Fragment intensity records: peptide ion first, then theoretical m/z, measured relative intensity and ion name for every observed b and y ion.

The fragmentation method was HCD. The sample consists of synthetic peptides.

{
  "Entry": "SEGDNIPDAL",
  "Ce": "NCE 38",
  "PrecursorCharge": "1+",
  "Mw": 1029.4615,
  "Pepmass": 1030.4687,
  "x": [132.102, 203.139, 217.082, 274.103, 318.166, 389.130, 415.219, 503.173, 528.303, 616.257],
  "ab": [14, 23, 100, 36, 18, 66, 100, 44, 5, 20],
  "ion": ["y1+", "y2+", "b2+", "b3+", "y3+", "b4+", "y4+", "b5+", "y5+", "b6+"]
}

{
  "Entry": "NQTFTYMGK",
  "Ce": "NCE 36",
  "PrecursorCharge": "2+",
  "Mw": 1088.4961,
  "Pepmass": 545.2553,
  "x": [147.113, 204.134, 243.109, 335.175, 498.238, 599.286, 746.354, 847.402],
  "ab": [93, 100, 55, 87, 50, 47, 40, 49],
  "ion": ["y1+", "y2+", "b2+", "y3+", "y4+", "y5+", "y6+", "y7+"]
}

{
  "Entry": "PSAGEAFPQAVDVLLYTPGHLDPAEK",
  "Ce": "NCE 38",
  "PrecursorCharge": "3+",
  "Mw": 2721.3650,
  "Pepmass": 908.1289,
  "x": [147.113, 185.092, 256.129, 276.155, 313.151, 347.193, 433.722, 442.193, 444.245, 482.248, 513.230, 532.772, 559.272, 614.304, 660.299, 672.356, 809.415, 866.437, 885.410, 956.447, 963.489, 1055.516, 1064.537, 1170.543, 1227.600, 1269.611, 1340.684, 1382.695, 1453.769, 1552.837, 1667.864],
  "ab": [13, 15, 13, 15, 11, 11, 2, 27, 100, 12, 35, 3, 21, 4, 66, 13, 8, 9, 14, 16, 53, 5, 14, 24, 15, 8, 11, 3, 7, 2, 3],
  "ion": ["y1+", "b2+", "b3+", "y2+", "b4+", "y3+", "y8++", "b5+", "y4+", "y9++", "b6+", "y10++", "y5+", "y11++", "b7+", "y6+", "y7+", "y8+", "b9+", "b10+", "y9+", "b11+", "y10+", "b12+", "y11+", "b13+", "y12+", "b14+", "y13+", "y14+", "y15+"]
}

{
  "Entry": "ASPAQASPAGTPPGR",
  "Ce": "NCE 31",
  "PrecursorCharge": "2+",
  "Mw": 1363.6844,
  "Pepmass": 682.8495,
  "x": [159.076, 175.119, 256.129, 327.166, 329.193, 376.706, 426.246, 455.225, 519.770, 526.262, 527.294, 555.289, 584.315, 603.815, 613.294, 647.331, 655.352, 752.405, 781.384, 839.437, 910.474, 939.453, 1038.533, 1109.570, 1206.623],
  "ab": [2, 2, 6, 8, 4, 3, 48, 21, 3, 8, 5, 1, 9, 58, 6, 4, 4, 100, 5, 65, 52, 4, 23, 11, 5],
  "ion": ["b2+", "y1+", "b3+", "b4+", "y3+", "y8++", "y4+", "b5+", "y11++", "b6+", "y5+", "y12++", "y6+", "y13++", "b7+", "y14++", "y7+", "y8+", "b9+", "y9+", "y10+", "b11+", "y11+", "y12+", "y13+"]
}

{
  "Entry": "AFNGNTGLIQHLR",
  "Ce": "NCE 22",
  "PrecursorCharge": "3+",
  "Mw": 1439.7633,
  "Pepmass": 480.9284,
  "x": [175.119, 219.113, 277.164, 288.203, 333.156, 333.706, 390.177, 390.248, 418.759, 425.262, 469.283, 526.304, 553.320, 554.815, 611.836, 662.289, 666.405, 685.370, 779.489, 836.510, 937.558, 1051.601],
  "ab": [2, 15, 1, 1, 2, 1, 1, 1, 3, 3, 4, 4, 6, 24, 100, 1, 4, 6, 1, 4, 2, 1],
  "ion": ["y1+", "b2+", "y4++", "y2+", "b3+", "y5++", "b4+", "y6++", "y7++", "y3+", "y8++", "y9++", "y4+", "y10++", "y11++", "b7+", "y5+", "y12++", "y6+", "y7+", "y8+", "y9+"]
}

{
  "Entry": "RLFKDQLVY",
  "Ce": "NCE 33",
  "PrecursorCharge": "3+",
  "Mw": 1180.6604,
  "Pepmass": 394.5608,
  "x": [182.081, 270.192, 330.695, 394.724, 417.261, 545.356, 660.383, 788.441],
  "ab": [71, 24, 31, 42, 100, 28, 22, 9],
  "ion": ["y1+", "b2+", "b5++", "b6++", "b3+", "b4+", "b5+", "b6+"]
}

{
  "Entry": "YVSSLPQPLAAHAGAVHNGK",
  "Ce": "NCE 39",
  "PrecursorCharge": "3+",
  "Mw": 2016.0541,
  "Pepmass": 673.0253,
  "x": [147.113, 204.134, 263.139, 318.177, 350.171, 455.236, 554.305, 573.312, 621.839, 682.363, 753.400, 890.459, 961.496, 1032.533, 1242.670],
  "ab": [70, 22, 90, 35, 12, 58, 17, 13, 85, 60, 59, 56, 50, 22, 100],
  "ion": ["y1+", "y2+", "b2+", "y3+", "b3+", "y4+", "y5+", "y12++", "y13++", "y7+", "y8+", "y9+", "y10+", "y11+", "y13+"]
}

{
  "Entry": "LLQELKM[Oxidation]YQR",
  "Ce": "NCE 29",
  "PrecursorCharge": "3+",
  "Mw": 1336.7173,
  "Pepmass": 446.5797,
  "x": [175.119, 227.175, 303.178, 355.234, 371.189, 427.731, 466.241, 484.277, 492.253, 556.282, 612.824, 741.371, 854.455, 983.498],
  "ab": [16, 25, 6, 2, 32, 24, 27, 5, 17, 82, 100, 22, 22, 16],
  "ion": ["y1+", "b2+", "y2+", "b3+", "y5++", "y6++", "y3+", "b4+", "y7++", "y8++", "y9++", "y5+", "y6+", "y7+"]
}

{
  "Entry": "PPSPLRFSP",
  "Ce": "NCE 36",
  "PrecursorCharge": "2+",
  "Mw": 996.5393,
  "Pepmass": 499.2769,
  "x": [116.071, 282.145, 358.708, 450.751, 619.356, 716.409, 803.441, 882.483, 900.494],
  "ab": [11, 6, 21, 11, 12, 58, 63, 9, 100],
  "ion": ["y1+", "b3+", "y6++", "y8++", "y5+", "y6+", "y7+", "b8+", "y8+"]
}

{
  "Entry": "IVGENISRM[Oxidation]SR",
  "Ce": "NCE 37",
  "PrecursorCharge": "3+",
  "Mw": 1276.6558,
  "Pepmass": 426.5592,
  "x": [175.119, 213.160, 262.151, 283.147, 326.663, 383.205, 399.224, 409.186, 440.227, 504.748, 513.267, 533.259, 582.793, 652.320],
  "ab": [69, 29, 31, 2, 3, 3, 4, 6, 16, 4, 4, 100, 48, 3],
  "ion": ["y1+", "b2+", "y2+", "y4++", "y5++", "y6++", "b4+", "y3+", "y7++", "y8++", "b5+", "y9++", "y10++", "y5+"]
}

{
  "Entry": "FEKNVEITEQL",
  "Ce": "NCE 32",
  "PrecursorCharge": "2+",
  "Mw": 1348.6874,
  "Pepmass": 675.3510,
  "x": [132.102, 260.160, 277.118, 374.187, 389.203, 481.253, 490.251, 519.256, 545.774, 618.325, 747.367, 860.451, 961.499, 1090.542],
  "ab": [38, 93, 23, 13, 11, 28, 20, 47, 13, 59, 97, 100, 36, 30],
  "ion": ["y1+", "y2+", "b2+", "b6++", "y3+", "b8++", "y4+", "b4+", "b9++", "b5+", "b6+", "b7+", "b8+", "b9+"]
}

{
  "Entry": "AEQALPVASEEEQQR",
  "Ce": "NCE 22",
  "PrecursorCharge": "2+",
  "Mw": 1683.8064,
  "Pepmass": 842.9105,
  "x": [175.119, 201.087, 303.178, 329.146, 400.183, 431.236, 513.267, 560.279, 586.781, 610.320, 643.323, 689.321, 709.388, 742.871, 780.425, 818.364, 867.457, 905.396, 976.433, 1075.501, 1125.542, 1172.554, 1285.638, 1356.675],
  "ab": [1, 2, 1, 6, 21, 1, 36, 1, 6, 1, 4, 1, 2, 4, 2, 2, 1, 6, 7, 1, 1, 100, 6, 3],
  "ion": ["y1+", "b2+", "y2+", "b3+", "b4+", "y3+", "b5+", "y4+", "y10++", "b6+", "y11++", "y5+", "b7+", "y13++", "b8+", "y6+", "b9+", "y7+", "y8+", "y9+", "b11+", "y10+", "y11+", "y12+"]
}

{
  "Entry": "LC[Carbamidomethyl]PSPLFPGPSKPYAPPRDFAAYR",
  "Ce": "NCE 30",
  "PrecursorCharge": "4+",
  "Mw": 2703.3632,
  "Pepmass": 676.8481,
  "x": [175.119, 274.122, 458.207, 582.301, 598.309, 627.325, 630.660, 641.337, 668.344, 679.683, 712.359, 749.729, 778.739, 811.090, 819.923, 868.449, 896.960, 945.487, 1019.021, 1075.563, 1124.089, 1167.605],
  "ab": [9, 43, 1, 2, 4, 4, 36, 3, 8, 21, 12, 53, 7, 32, 2, 7, 6, 100, 13, 5, 4, 3],
  "ion": ["y1+", "b2+", "b4+", "y10++", "y16+++", "y5+", "y17+++", "b12++", "b6+", "y18+++", "y12++", "y20+++", "y21+++", "y22+++", "y14++", "y15++", "y16++", "y17++", "y18++", "y19++", "y20++", "y21++"]
}